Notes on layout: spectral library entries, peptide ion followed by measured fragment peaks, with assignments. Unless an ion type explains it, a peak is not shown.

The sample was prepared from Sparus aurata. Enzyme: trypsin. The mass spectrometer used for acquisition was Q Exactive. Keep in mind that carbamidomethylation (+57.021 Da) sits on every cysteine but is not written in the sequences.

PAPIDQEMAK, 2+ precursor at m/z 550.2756
84.045 83 E-H2O immonium
84.081 304 K-NH3 immonium
86.097 999 L/I immonium
101.071 50 Q immonium
102.055 63 E immonium
104.053 66 M immonium
129.102 330 y1-H2O
130.086 96 y1-NH3
141.101 399 a2
147.112 179 y1
169.096 248 b2
183.148 203 int. PI-CO
201.122 56 y2-NH3
211.143 55 int. PI
218.149 40 y2
326.169 51 int. PID
466.229 310 y8²⁺
583.266 41 int. PIDQE
606.288 43 y5
721.314 195 y6
834.398 83 y7
931.449 187 y8
Confidence: high, 99%

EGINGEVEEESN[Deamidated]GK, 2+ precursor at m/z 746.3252
129.102 830 y1-H2O
187.071 616 b2
204.134 366 y2
406.191 442 y4
737.819 381 precursor-NH3²⁺
793.317 601 y7
892.388 999 y8
1078.438 388 y10
1192.489 406 y11
Confidence: fairly high, 95%